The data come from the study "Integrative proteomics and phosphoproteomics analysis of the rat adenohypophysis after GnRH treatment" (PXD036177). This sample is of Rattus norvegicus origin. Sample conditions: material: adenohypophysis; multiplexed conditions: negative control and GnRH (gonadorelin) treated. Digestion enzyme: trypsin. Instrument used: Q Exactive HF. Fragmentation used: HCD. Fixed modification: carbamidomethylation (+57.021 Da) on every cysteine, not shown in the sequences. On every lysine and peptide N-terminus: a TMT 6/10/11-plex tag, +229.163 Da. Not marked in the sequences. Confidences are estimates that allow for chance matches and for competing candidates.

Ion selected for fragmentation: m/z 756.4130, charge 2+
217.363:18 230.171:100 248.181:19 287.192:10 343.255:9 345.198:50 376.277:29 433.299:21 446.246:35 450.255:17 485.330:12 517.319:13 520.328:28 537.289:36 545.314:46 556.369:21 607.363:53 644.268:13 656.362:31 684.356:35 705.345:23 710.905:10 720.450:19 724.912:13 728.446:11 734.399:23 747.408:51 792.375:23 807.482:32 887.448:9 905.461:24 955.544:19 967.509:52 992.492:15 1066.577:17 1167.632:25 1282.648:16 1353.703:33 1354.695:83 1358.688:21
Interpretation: DTVCSLSSGK
Assignment confidence: 0.99
Other possibilities: none
Chemical formula: C57[13C]8H112N14[15N]2O22S; Calculated monoisotopic mass: 1510.8067 Da; Mass error: +3.1 ppm; Bonds covered: 9 of 9; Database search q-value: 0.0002; Species: Rattus norvegicus; Order taken from the database: none
Fragment ions:
217.363 18 ?
230.171 100 cleaved tag
248.181 19 ?
287.192 10 ?
343.255 9 ?
345.198 50 b1+
376.277 29 y1+
433.299 21 y2+
446.246 35 b2+
450.255 17 ?
485.330 12 ?
517.319 13 a3+
520.328 28 y3+
537.289 36 ?
545.314 46 b3+
556.369 21 ?
607.363 53 y4+
644.268 13 ?
656.362 31 ?
684.356 35 ?
705.345 23 b4+
710.905 10 ?
720.450 19 y5+
724.912 13 ?
728.446 11 ?
734.399 23 ?
747.408 51 parent-H2O++
792.375 23 b5+
807.482 32 y6+
887.448 9 b6-H2O+
905.461 24 b6+
955.544 19 ?
967.509 52 y7+
992.492 15 b7+
1066.577 17 y8+
1167.632 25 y9+
1282.648 16 ?
1353.703 33 ?
1354.695 83 ?
1358.688 21 ?